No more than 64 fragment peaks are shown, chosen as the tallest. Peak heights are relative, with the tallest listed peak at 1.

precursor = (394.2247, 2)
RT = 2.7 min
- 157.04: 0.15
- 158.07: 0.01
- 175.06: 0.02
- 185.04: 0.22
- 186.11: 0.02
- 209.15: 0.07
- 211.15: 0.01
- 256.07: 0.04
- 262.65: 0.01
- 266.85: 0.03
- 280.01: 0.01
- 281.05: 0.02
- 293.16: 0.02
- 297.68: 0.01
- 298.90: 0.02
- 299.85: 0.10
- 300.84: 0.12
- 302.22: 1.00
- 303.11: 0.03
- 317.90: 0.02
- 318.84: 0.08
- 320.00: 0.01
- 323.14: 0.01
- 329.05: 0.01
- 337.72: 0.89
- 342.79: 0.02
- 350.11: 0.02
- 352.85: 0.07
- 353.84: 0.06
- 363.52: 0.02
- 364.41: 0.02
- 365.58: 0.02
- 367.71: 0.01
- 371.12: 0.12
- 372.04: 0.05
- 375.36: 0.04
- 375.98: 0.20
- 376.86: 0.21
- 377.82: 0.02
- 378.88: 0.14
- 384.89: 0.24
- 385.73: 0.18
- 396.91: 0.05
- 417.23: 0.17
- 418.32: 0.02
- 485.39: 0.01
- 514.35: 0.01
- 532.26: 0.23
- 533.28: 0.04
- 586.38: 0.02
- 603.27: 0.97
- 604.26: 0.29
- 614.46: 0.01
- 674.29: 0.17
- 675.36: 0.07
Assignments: 175.06 = y1; 417.23 = y3; 532.26 = y4; 603.27 = y5; 302.22 = y5^2; 674.29 = y6; 337.72 = y6^2; 185.04 = b2; 256.07 = b3; 371.12 = b4; 157.04 = a2 or y1-H2O; 418.32 = y3 iso1; 533.28 = y4 iso1; 604.26 = y5 iso1; 675.36 = y6 iso1
Top hit: LAADNKR, 0.99
Mods: none | Molecular formula: C32H58N12O11 | Mass error: +0.1 ppm | From protein: HAUS augmin-like complex subunit 4 (Haus4, Q8BFT2) | Observed mass: 786.435 Da | Residues whose order the peaks leave open: N5-K6

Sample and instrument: Material from Mus musculus was analysed. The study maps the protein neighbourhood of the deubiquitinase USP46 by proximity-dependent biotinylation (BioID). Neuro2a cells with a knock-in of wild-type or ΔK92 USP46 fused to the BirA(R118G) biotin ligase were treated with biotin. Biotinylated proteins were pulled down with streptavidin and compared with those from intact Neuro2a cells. Experimental condition: strain: Neuro2a; material: cells; treatment: biotin; extract: streptavidin pull-down, SDS-PAGE gel slice, in-gel trypsin digest; method: nanoLC C18, LTQ-Orbitrap Velos Pro, data-dependent CID. Protease: trypsin. Fragment masses are of low resolution, good to about 0.5 m/z.